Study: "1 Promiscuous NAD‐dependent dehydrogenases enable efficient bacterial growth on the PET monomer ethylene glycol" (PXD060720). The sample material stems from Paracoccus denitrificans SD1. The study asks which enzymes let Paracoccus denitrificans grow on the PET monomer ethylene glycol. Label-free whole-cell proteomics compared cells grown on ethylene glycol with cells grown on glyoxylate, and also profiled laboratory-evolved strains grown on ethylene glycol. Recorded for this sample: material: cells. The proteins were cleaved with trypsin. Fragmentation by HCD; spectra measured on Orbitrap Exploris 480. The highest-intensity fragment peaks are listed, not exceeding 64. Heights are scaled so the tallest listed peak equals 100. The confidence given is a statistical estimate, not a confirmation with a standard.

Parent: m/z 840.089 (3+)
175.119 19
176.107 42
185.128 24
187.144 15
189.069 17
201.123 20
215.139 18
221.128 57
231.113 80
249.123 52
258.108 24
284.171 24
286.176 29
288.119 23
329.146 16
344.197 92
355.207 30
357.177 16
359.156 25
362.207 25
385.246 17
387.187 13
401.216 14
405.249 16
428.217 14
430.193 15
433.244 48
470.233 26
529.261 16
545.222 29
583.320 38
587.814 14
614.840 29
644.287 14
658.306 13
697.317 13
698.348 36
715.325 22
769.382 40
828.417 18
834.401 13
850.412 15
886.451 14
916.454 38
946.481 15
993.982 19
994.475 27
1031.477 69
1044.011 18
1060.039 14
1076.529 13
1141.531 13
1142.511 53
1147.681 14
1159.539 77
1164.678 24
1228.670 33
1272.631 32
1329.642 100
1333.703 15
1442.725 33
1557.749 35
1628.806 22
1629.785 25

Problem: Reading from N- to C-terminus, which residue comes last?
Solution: That is lysine (K).

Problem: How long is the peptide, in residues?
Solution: Residue count: 24.

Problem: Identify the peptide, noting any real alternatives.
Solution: FTLAVTDAAADLGIQDFADLDAHK
Confidence in the match: confident
Competing matches: none

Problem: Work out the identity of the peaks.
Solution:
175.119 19 unassigned
176.107 42 unassigned
185.128 24 int LA
187.144 15 int TL-CO
189.069 17 unassigned
201.123 20 int VT
215.139 18 int TL
221.128 57 a2
231.113 80 b2-H2O
249.123 52 b2
258.108 24 int DAA
284.171 24 y2
286.176 29 int TLA
288.119 23 int TDA
329.146 16 int DAAA
344.197 92 b3-H2O
355.207 30 y3
357.177 16 int IQD
359.156 25 int TDAA
362.207 25 b3
385.246 17 int TLAV
387.187 13 int AVTD
401.216 14 unassigned
405.249 16 a4
428.217 14 unassigned
430.193 15 unassigned
433.244 48 b4
470.233 26 y4
529.261 16 unassigned
545.222 29 unassigned
583.320 38 y5
587.814 14 unassigned
614.840 29 unassigned
644.287 14 unassigned
658.306 13 unassigned
697.317 13 unassigned
698.348 36 y6
715.325 22 unassigned
769.382 40 y7
828.417 18 unassigned
834.401 13 prec-NH3^3
850.412 15 y16^2
886.451 14 unassigned
916.454 38 y8
946.481 15 unassigned
993.982 19 y19^2
994.475 27 y19^2 M+1
1031.477 69 y9
1044.011 18 unassigned
1060.039 14 unassigned
1076.529 13 b11
1141.531 13 y10-H2O
1142.511 53 y10-NH3
1147.681 14 unassigned
1159.539 77 y10
1164.678 24 unassigned
1228.670 33 unassigned
1272.631 32 y11
1329.642 100 y12
1333.703 15 unassigned
1442.725 33 y13
1557.749 35 y14
1628.806 22 y15
1629.785 25 unassigned

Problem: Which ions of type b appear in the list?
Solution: b2, b3, b4 and b11.